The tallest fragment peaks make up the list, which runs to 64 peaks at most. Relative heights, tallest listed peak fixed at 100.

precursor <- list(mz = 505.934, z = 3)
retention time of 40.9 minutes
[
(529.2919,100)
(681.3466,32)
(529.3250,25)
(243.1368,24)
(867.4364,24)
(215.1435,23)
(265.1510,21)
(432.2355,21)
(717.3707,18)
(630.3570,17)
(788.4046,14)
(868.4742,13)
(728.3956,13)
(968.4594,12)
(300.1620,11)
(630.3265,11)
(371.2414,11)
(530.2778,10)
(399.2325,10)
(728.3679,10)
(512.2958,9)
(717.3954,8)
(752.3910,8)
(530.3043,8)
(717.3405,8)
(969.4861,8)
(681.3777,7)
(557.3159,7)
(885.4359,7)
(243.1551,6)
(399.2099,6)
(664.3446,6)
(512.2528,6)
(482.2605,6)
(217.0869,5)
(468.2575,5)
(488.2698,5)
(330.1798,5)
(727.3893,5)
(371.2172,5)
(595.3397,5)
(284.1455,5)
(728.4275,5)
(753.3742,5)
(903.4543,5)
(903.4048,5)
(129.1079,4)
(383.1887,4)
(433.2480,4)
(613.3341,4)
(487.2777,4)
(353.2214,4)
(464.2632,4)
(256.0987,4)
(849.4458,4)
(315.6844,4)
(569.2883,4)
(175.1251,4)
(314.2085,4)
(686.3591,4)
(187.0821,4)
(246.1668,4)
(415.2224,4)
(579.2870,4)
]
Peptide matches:
1. LEGVLTDASTPWAR (high)
Modified residues: none
Formula: C67H106N18O22
Calculated monoisotopic mass: 1514.7729 Da
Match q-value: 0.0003
Order not fixed by the main ion series: L1-E2
Interpreted peaks: [(175.1251, "y1"), (215.1435, "a2"), (217.0869, "TD internal"), (243.1368, "b2"), (246.1668, "y2"), (265.1510, "y4^2"), (284.1455, "PW internal"), (300.1620, "b3"), (314.2085, "VLT internal"), (315.6844, "y5^2"), (399.2325, "b4"), (415.2224, "y3-17"), (432.2355, "y3"), (512.2528, "y4-17"), (512.2958, "b5"), (529.2919, "y4"), (530.3043, "y4+i"), (595.3397, "b6-18"), (613.3341, "b6"), (630.3265, "y5"), (717.3707, "y6"), (728.3956, "b7"), (788.4046, "y7"), (868.4742, "b9-18"), (885.4359, "y8-18"), (903.4543, "y8"), (969.4861, "b10-18")]

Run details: The study's record names Arabidopsis thaliana and Zea mays. Enzymatic digestion was performed using trypsin. The peptides were measured on TripleTOF 5600.